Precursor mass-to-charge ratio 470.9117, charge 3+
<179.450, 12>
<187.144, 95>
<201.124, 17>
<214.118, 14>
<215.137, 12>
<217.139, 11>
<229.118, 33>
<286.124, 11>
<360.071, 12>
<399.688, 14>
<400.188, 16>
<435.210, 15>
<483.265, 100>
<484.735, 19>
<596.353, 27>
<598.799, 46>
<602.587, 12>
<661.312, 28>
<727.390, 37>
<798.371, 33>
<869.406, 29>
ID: TIVEVAHEEVER 90%
Modified residues: none; Calculated mass: 1409.7151 Da; Share of listed intensity explained: 58%; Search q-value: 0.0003; Source protein: Trimethylamine methyltransferase (CPZ25_014370, A0A4P9CC87)
Ion assignments: 661.312 [y5] | 798.371 [y6] | 399.688 [y6²⁺] | 869.406 [y7] | 435.210 [y7²⁺] | 484.735 [y8²⁺] | 598.799 [y10²⁺] | 215.137 [b2] | 187.144 [a2] | 201.124 [VE-CO internal] | 229.118 [VE internal]

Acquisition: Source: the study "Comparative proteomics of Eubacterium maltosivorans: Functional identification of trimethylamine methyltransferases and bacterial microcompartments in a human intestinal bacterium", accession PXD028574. The analysed material came from Eubacterium maltosivorans. Sample details: material: cells; medium: basal medium with 2.5 g/L peptone and 2.5 g/L yeast extract; treatment: carnitine; dose: 20 mM; time: late exponential phase. Enzyme used for proteolysis: trypsin. The mass spectrometer used was Orbitrap Exploris 480, with HCD as the fragmentation method.